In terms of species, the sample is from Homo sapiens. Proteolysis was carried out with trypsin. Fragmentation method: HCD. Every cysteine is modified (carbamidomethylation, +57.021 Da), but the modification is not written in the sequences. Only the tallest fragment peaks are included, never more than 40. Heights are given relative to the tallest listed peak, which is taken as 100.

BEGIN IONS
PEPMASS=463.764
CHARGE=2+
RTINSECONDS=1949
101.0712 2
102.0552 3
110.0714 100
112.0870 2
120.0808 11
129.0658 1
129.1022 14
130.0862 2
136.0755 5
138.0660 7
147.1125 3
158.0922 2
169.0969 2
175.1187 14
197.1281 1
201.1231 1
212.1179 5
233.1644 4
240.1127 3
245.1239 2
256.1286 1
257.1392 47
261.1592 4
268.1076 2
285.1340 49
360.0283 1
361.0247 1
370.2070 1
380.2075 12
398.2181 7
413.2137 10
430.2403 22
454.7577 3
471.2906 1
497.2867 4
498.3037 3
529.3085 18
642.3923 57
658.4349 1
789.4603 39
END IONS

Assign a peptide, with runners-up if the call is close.
HFIVPASR (0.95)

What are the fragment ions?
{"110.0714": "imm H", "112.0870": "imm R-NH3", "120.0808": "imm F", "158.0922": "y(1)-NH3", "169.0969": "int(PA)", "175.1187": "y(1)", "197.1281": "int(VP)", "233.1644": "int(FI-CO)", "245.1239": "y(2)-NH3", "256.1286": "int(PAS)", "257.1392": "a(2)", "261.1592": "int(FI)", "285.1340": "b(2)", "380.2075": "b(3)-H2O", "398.2181": "b(3)", "413.2137": "y(4)-NH3", "430.2403": "y(4)", "454.7577": "parent-H2O²⁺", "497.2867": "b(4)", "529.3085": "y(5)", "642.3923": "y(6)", "789.4603": "y(7)"}

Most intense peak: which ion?
m/z 110.0714 is assigned as imm H, that is, the immonium ion of histidine.

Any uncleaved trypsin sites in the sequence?
Zero missed sites.

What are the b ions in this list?
b2, b3 and b4.

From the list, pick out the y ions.
y1, y4, y5, y6 and y7.